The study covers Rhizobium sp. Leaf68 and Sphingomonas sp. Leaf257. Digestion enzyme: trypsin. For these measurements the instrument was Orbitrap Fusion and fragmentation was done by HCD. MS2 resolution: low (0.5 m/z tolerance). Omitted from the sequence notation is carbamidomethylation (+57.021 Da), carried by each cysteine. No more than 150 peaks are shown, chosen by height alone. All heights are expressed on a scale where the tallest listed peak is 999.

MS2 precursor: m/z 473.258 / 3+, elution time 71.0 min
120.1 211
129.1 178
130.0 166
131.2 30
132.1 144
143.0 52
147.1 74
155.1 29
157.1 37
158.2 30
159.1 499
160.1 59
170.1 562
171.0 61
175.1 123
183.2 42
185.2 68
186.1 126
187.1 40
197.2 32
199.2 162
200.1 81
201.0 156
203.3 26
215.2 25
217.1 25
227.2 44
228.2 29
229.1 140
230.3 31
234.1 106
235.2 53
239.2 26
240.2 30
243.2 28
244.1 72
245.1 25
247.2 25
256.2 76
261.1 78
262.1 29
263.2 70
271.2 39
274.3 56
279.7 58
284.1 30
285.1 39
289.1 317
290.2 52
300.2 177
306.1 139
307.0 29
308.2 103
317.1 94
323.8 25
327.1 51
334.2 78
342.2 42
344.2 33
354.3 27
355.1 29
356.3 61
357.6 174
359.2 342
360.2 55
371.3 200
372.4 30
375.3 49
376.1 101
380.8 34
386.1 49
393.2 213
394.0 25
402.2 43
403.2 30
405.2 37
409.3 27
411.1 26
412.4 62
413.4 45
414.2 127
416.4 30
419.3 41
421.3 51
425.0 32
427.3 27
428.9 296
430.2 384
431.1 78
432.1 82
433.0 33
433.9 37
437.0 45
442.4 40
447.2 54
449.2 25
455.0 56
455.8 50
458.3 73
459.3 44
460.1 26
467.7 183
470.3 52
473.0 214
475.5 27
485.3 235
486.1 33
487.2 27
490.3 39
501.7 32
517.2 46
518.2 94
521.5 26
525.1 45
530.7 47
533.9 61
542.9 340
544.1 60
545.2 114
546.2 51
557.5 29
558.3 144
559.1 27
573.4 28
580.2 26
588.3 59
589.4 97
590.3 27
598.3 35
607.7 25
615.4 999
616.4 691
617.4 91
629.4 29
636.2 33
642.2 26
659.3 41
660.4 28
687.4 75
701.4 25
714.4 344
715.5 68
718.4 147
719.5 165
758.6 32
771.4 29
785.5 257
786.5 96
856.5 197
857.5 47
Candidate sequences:
1. WFDLAAVGKAPSR: 0.99
Formula: C66H100N18O17 | Intensity explained: 39% | Protein: Glutamate--tRNA ligase (gltX, A0A7Y7UPX2) | Residues: 300-312 | Stretches of unproven order: W1-F2, P11-S12
Fragment matches: 615.4: y6, 159.1: imm W, 430.2: y4, 714.4: y7, 359.2: y3, 542.9: y11++, 428.9: y9++, 785.5: y8, 485.3: y10++, 393.2: y8++ or b7-H2O++, 120.1: imm F, 856.5: y9, 357.6: y7++, 558.3: y5, 306.1: a2, 175.1: y1, 308.2: y6++, 786.5: y8 13C, 334.2: b2, 431.1: y4 13C, 715.5: y7 13C, 360.2: y3 13C, 857.5: y9 13C, 559.1: y5 13C, 449.2: b3